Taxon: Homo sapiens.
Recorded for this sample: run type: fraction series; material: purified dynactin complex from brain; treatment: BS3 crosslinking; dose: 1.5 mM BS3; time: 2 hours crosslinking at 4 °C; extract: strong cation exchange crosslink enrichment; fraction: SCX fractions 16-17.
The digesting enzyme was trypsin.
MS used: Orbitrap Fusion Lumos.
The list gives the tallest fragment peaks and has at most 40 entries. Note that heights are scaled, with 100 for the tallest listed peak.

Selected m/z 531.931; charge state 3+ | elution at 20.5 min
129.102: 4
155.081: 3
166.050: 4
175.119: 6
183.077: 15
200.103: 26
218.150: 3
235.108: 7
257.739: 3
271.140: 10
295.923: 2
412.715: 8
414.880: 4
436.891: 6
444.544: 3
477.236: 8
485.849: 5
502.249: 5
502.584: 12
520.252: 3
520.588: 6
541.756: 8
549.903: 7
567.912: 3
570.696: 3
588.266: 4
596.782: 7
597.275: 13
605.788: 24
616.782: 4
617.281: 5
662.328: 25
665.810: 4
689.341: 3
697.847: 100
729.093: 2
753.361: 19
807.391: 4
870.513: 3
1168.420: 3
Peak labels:
175.119 → y_1
412.715 → y_6++
477.236 → y_7++
541.756 → y_8++
605.788 → y_9++
662.328 → y_10++
697.847 → y_11++
200.103 → b_2
271.140 → b_3
807.391 → y_6-NH3
596.782 → y_9-H2O++
597.275 → y_9-NH3++
753.361 → y_12-NH3++
183.077 → b_2-NH3
Interpretation: AQALQEEC[+57.0215]GYLRR
Match confidence: 0.99
Explained intensity: 71%; Protein match: Neurofilament heavy polypeptide (NEFH, P12036); Position in protein: 220-232; Protein's organism: Homo sapiens; Stretches of unproven order: A1-Q2, C8-R12